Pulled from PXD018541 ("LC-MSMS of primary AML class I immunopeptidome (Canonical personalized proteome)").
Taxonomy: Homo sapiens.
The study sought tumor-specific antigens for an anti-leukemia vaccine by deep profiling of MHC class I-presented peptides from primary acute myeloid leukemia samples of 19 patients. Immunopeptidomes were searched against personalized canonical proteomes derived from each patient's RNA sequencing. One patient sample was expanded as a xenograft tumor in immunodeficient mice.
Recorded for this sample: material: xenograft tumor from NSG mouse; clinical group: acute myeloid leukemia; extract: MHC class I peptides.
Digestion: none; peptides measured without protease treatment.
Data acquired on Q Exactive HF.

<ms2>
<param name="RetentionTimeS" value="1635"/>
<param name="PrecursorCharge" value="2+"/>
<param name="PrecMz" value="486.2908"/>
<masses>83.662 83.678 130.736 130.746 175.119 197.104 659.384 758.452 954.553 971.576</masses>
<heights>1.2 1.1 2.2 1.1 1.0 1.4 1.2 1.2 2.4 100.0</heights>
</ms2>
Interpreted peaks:
  175.119 y1 +R
  659.384 y6
  758.452 y7 +V
  197.104 b2-NH3
  971.576 p
Best candidate: GRVGVITNR
Match confidence: strong
Mods: none
Mass error: -0.2 ppm
Backbone bonds with an ion: 3 of 8
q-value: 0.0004
Observed mass: 970.567 Da
Order not shown by the fragments: G1-R2, G4-N8